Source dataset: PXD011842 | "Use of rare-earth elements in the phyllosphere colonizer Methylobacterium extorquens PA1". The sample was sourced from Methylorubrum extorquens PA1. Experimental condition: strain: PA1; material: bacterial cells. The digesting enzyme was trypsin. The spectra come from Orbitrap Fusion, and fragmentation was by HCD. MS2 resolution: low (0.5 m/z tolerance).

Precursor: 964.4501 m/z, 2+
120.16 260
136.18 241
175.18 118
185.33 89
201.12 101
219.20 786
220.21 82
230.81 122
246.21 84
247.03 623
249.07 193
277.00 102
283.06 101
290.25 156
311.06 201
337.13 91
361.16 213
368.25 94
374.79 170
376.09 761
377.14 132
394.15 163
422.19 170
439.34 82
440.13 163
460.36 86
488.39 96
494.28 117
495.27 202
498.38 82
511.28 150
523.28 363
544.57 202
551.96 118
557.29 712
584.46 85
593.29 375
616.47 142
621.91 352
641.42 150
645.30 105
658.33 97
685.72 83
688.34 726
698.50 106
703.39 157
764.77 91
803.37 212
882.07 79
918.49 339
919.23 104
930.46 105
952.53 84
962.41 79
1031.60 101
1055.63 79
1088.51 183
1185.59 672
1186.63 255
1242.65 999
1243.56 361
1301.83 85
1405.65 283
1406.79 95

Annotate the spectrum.
175.18: y1 | 290.25: y2 | 361.16: y3 | 460.36: y4 | 557.29: y5 | 688.34: y6 | 803.37: y7 | 918.49: y8 | 1031.60: y9 | 1088.51: y10 | 1185.59: y11 | 593.29: y11 2+ | 1242.65: y12 | 621.91: y12 2+ | 1405.65: y13 | 703.39: y13 2+ | 247.03: b2 | 376.09: b3 | 523.28: b4 | 584.46: y11-H2O 2+ | 882.07: y16-H2O 2+ | 219.20: a2 | 495.27: a4 | 658.33: a5 | 136.18: immonium Y | 377.14: b3 M+1 | 1186.63: y11 M+1 | 1243.56: y12 M+1 | 1406.79: y13 M+1

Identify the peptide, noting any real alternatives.
FVEFYGPGLDDMPVADR (confident)

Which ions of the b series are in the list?
b2, b3 and b4.

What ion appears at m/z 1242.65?
m/z: 1242.65 | Ion: y12 | Description: the last 12 residues (GPGLDDMPVADR), charge 1+

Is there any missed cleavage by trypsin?
It has none.

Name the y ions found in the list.
y1, y2, y3, y4, y5, y6, y7, y8, y9, y10, y11, y12 and y13.